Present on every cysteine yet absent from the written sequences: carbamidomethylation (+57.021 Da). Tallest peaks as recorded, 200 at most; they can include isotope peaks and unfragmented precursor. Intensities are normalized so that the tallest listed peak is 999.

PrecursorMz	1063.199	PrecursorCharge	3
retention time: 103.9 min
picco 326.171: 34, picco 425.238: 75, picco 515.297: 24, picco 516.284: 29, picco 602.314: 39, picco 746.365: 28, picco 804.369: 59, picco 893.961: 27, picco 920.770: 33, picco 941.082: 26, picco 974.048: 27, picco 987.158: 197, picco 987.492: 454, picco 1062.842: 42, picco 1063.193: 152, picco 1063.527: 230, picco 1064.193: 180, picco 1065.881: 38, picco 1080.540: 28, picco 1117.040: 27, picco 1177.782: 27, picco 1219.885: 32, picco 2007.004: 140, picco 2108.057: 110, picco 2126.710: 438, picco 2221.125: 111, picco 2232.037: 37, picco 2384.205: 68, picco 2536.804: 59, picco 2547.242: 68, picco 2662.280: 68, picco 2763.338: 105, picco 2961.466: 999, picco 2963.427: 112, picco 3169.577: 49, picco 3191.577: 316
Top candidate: DLPVTDYYLTGYSLGALNAAFVSHLDESR
Probability: 0.90
PTMs: none; Intensity explained: 43%; Neutral mass: 3186.575 Da; Order taken from the database: D1-L2, G11-Y12, S13-R29
Ions assigned: 893.961 y17^2 | 2007.004 y19 | 2108.057 y20 | 2221.125 y21 | 2384.205 y22 | 2547.242 y23 | 2662.280 y24 | 2763.338 y25 | 987.158 y27^3 | 326.171 b3 | 425.238 b4 | 804.369 b7 | 1080.540 b9 | 1063.193 prec^3 | 987.492 y27^3 M+1 | 1063.527 prec^3 M+1

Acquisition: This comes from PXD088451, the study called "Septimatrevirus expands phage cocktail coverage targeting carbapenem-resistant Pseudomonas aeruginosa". Proteolytic enzyme: trypsin. Mass spectrometer: timsTOF HT.